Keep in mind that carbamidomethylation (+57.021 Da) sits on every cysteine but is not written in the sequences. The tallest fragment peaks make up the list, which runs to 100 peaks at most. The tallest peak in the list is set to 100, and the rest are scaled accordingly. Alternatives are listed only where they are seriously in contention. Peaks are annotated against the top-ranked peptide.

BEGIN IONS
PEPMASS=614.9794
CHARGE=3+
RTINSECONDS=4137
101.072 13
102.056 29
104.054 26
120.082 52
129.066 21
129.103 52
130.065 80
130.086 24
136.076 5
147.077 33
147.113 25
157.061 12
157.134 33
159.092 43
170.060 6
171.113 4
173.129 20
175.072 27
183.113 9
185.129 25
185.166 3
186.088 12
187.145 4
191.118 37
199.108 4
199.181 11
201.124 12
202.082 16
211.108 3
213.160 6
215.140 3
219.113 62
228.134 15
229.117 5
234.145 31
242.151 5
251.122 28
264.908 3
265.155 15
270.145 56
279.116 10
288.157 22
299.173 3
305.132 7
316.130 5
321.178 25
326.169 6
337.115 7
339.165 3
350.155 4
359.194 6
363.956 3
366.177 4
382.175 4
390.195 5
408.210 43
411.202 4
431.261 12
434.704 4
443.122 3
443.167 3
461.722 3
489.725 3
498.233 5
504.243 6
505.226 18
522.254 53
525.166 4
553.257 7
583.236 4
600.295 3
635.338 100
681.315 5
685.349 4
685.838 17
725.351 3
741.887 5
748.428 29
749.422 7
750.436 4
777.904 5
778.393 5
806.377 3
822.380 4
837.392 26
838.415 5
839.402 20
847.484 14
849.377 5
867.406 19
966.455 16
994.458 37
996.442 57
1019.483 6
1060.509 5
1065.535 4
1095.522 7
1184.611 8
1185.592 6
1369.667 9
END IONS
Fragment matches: nothing assigned
Candidate sequences: unknown
Precursor neutral mass: 1841.916 Da

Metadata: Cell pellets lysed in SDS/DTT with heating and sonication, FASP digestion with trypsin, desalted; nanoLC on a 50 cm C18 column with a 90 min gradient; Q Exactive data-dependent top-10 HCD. The sample: material: cell pellet. Cleaved with trypsin. The peptides were measured on Q Exactive.